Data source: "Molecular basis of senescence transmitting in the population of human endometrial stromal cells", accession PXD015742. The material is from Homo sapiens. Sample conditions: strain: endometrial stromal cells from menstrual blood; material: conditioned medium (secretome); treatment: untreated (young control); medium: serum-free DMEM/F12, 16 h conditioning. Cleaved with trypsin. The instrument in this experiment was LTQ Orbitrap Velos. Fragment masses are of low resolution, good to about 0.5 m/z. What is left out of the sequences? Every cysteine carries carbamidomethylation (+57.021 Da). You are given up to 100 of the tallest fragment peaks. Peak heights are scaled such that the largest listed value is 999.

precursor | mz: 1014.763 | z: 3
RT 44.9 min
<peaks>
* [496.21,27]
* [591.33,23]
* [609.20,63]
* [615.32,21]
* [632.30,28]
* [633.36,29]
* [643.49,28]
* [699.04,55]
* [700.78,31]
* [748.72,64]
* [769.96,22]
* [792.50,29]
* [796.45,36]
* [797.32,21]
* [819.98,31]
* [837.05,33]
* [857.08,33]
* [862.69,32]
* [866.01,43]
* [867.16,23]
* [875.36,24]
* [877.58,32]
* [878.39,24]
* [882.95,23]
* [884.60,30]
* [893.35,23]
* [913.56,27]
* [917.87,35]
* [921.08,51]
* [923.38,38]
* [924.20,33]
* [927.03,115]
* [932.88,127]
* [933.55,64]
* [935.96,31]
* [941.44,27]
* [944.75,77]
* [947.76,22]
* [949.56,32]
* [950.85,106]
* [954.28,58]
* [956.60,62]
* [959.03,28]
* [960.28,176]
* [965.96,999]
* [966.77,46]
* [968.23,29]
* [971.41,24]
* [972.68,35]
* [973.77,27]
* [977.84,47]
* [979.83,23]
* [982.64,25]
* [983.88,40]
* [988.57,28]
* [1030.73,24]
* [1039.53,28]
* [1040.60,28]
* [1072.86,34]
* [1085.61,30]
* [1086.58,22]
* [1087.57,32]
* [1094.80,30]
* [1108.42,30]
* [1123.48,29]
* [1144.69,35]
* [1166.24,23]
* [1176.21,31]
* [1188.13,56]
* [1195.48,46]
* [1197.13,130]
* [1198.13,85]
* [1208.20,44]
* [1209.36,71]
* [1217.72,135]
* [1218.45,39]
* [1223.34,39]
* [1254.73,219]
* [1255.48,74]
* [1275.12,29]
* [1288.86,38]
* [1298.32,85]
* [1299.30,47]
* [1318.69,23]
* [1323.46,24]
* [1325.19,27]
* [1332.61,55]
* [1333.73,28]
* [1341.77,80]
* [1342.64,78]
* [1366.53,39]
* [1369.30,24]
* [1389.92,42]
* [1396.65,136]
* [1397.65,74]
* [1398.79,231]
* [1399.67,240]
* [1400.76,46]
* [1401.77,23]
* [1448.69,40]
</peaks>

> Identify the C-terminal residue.
That is glutamate (E).

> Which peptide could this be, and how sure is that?
YGM[+15.9949]KLPGMEYVDGDFQCHTFDSSNVE (prob. 98%)

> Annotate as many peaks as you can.
1195.48,y10
1323.46,y11
1217.72,y21++
496.21,b4
1197.13,b20++
1254.73,b21++
1298.32,b22++
1398.79,b24++
932.88,b24+++
965.96,b25+++

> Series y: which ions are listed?
y10, y11 and y21.

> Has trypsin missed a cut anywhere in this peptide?
The number of missed sites is 1: after K4.